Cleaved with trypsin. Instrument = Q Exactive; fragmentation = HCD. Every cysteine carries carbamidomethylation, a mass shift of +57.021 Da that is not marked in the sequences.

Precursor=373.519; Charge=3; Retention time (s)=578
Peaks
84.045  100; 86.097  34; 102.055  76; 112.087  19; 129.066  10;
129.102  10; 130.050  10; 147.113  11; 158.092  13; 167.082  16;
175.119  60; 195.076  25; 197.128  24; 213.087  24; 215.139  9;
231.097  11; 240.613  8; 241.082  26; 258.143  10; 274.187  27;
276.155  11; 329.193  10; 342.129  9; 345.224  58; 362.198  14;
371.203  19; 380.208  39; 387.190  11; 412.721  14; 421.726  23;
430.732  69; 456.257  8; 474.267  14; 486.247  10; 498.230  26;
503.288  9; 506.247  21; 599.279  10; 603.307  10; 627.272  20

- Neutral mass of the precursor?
  1117.535 Da, obtained as 3 × (m/z − 1.00728).

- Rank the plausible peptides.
  1. EETREEAVR | 0.99

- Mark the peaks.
  175.12 is y1+ +R, 274.19 is y2+ +V, 345.22 is y3+ +A, 474.27 is y4+ +E, 603.31 is y5+ +E, 380.21 is y6++ +R, 430.73 is y7++ +T, 158.09 is y1-NH3+, 456.26 is y4-H2O+, 371.20 is y6-H2O++, 421.73 is y7-H2O++, 486.25 is y8-H2O++, 241.08 is b2-H2O+, 342.13 is b3-H2O+, 498.23 is b4-H2O+, 627.27 is b5-H2O+, 102.06 is a1+, 231.10 is a2+, 84.05 is immonium E-H2O, 112.09 is immonium R-NH3